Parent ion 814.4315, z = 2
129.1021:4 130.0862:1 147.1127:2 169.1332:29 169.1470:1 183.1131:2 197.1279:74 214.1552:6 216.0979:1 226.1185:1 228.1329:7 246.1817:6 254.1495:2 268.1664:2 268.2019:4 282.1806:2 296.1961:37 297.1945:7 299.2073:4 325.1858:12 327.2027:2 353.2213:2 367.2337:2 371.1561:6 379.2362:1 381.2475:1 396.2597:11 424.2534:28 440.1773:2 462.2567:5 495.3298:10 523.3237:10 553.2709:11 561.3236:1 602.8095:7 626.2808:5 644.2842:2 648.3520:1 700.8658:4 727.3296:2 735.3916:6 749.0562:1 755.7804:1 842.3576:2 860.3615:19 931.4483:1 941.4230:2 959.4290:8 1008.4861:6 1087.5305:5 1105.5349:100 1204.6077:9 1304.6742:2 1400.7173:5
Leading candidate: AGVPVVPGTDSSVTDVK
Chance of being right: 99%
PTMs: none; Molecular formula: C70H118N18O26; Calculated monoisotopic mass: 1626.8465 Da; Precursor mass error: +1.2 ppm; Matched intensity: 84%; Bond coverage: 11 of 16; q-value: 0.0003; Observed mass: 1626.848 Da; Residues the ladder does not order: A1-V3, G8-D10, T14-D15
Annotation:
129.1021 y1-H2O+
130.0862 y1-NH3+
147.1127 y1+
169.1332 int. VP-CO
197.1279 int. VP
228.1329 b3+
246.1817 y2+
254.1495 int. GVP
296.1961 int. VPV
297.1945 a4+
325.1858 b4+
371.1561 int. PGTD
396.2597 a5+
424.2534 b5+
462.2567 y4+
495.3298 a6+
523.3237 b6+
553.2709 y11++
561.3236 y5+
602.8095 y12++
648.3520 y6+
700.8658 y14++
735.3916 y7+
1008.4861 y10+
1087.5305 y11-H2O+
1105.5349 y11+
1204.6077 y12+
1400.7173 y14+

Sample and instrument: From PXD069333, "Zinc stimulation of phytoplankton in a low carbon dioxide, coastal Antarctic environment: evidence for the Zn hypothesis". The sample: organism: marine phytoplankton community (marine metagenome); material: seawater particulate biomass on GFF filter; setting: coastal Antarctic surface ocean, shipboard incubation; treatment: iron + zinc. The proteins underwent trypsin digestion. Instrument: Orbitrap Fusion.